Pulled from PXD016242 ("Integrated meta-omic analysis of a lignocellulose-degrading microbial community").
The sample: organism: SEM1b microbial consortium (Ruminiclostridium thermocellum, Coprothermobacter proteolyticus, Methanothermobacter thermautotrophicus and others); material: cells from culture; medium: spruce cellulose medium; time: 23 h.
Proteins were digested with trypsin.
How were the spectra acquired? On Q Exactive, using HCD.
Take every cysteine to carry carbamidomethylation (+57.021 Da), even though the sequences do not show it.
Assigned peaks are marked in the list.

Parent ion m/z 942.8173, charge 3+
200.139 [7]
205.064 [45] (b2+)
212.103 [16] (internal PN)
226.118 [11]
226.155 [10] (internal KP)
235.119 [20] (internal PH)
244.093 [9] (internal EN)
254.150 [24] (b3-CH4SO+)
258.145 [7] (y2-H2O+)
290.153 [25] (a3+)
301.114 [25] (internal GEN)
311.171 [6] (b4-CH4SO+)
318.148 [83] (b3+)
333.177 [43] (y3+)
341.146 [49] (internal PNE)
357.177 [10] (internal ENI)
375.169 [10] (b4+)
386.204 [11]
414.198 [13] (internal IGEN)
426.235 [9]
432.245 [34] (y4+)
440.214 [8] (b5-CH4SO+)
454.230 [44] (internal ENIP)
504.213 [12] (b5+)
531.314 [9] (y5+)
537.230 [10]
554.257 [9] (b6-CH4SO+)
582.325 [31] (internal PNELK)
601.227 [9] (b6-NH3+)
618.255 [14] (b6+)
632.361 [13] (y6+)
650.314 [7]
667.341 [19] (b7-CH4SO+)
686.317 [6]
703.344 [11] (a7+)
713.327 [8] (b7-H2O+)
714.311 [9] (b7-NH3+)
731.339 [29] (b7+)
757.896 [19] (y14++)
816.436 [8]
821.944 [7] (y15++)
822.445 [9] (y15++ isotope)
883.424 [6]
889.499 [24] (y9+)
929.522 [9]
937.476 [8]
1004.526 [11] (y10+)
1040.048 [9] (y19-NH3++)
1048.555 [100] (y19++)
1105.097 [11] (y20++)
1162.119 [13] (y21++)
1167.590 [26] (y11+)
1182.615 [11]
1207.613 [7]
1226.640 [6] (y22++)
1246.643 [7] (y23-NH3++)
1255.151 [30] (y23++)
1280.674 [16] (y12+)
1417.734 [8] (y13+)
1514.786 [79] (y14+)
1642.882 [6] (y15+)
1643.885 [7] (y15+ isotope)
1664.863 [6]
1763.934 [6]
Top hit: M(ox)GIGENIPNELKPHLYDSGITVVGEK
Chance of being right: 99%
Close rivals: n/a
Elemental formula: C124H200N32O41S
Precursor error: +1.1 ppm
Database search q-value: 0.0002
Protein's organism: Acetivibrio thermocellus
Residues the ladder does not order: M1-G2, P8-L11, S18-I20, G24-K26